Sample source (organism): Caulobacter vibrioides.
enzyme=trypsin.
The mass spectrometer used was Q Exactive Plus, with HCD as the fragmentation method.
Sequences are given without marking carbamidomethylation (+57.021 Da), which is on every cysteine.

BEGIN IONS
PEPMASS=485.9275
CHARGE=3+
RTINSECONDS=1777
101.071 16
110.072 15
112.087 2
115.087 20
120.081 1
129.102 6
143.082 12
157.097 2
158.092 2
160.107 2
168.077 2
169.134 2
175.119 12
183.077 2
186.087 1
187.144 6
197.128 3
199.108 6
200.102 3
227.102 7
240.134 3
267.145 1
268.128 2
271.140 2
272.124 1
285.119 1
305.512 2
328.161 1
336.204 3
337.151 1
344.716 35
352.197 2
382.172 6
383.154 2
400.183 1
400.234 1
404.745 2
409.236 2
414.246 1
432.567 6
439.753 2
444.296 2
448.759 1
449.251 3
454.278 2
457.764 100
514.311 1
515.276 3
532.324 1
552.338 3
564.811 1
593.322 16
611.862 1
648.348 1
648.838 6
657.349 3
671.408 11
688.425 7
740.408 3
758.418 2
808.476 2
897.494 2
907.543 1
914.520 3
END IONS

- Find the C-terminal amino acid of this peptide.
  Arginine [R].

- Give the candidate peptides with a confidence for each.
  AAQGVDPEPFLRR
Chance of being right: 0.99

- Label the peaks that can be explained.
  y1 = 175.12; y5 = 688.43; y5^2 = 344.72; y6^2 = 409.24; y7 = 914.52; y7^2 = 457.76; y8^2 = 515.28; y9^2 = 564.81; y10^2 = 593.32; y11^2 = 657.35; b2 = 143.08; b3 = 271.14; b4 = 328.16; y1-NH3 = 158.09; y5-NH3^2 = 336.20; y6-H2O^2 = 400.23; y7-NH3 = 897.49; y7-H2O^2 = 448.76; y7-NH3^2 = 449.25; y11-H2O^2 = 648.35; y11-NH3^2 = 648.84; a2 = 115.09; internal-GV-CO = 129.10; internal-GV = 157.10; internal-QG = 186.09; internal-PE-CO = 199.11; internal-AQ = 200.10; internal-PE = 227.10; internal-GVD = 272.12; internal-QGVD = 400.18; internal-PFLR = 514.31; internal-PEPFLR = 740.41; immonium Q = 101.07; immonium R-NH3 = 112.09; immonium F = 120.08

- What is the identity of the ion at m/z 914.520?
  The peak at m/z 914.520 is the ion y7, which here means the last 7 residues (PEPFLRR), charge 1+.

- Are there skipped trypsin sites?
  1 missed: after R12.